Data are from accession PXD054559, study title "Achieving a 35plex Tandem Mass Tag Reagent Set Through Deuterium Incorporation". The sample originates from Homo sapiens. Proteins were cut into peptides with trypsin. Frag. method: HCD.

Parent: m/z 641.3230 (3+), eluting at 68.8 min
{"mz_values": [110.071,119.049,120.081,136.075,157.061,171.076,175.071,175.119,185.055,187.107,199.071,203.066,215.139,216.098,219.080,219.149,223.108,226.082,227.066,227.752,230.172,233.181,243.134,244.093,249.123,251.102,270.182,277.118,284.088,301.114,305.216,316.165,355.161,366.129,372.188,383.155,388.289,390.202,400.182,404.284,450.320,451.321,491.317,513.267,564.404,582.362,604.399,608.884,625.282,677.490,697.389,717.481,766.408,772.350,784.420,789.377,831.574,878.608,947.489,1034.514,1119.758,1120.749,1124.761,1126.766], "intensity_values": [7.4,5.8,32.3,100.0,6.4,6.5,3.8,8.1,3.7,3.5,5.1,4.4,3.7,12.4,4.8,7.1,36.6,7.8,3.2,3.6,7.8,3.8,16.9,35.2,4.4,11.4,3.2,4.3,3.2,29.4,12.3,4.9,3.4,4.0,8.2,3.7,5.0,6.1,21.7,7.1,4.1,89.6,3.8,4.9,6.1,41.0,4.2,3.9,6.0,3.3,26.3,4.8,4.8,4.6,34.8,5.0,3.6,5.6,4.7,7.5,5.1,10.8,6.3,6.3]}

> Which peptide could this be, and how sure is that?
NEGVIEFVSYSDMK(+304.21) (0.99)

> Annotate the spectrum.
120.081 (Imm-F) | 136.075 (Imm-Y) | 175.071 (int(SD-28)) | 185.055 (int(SD-18)) | 187.107 (int(VS)) | 203.066 (int(SD)) | 215.139 (int(IE-28)) | 216.098 (a2) | 223.108 (int(SY-28)) | 226.082 (b2-18) | 227.066 (b2-17) | 243.134 (int(IE)) | 244.093 (b2) | 249.123 (int(EF-28)) | 251.102 (int(SY)) | 270.182 (int(GVI)) | 277.118 (int(EF)) | 284.088 (b3-17) | 301.114 (b3) | 305.216 (cleaved tag) | 366.129 (int(YSD)) | 372.188 (a4) | 383.155 (b4-17) | 390.202 (int(IEF)) | 400.182 (b4) | 451.321 (y1) | 513.267 (b5) | 582.362 (y2) | 625.282 (b6-17) | 697.389 (y3) | 766.408 (y4-18) | 772.350 (b7-17) | 784.420 (y4) | 789.377 (b7) | 947.489 (y5) | 1034.514 (y6)

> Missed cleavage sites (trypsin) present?
The peptide contains none.

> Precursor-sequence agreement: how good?
The mass error is +0.4 ppm, as the calculated m/z is 641.3227.

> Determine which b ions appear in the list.
b2, b3, b4, b5 and b7.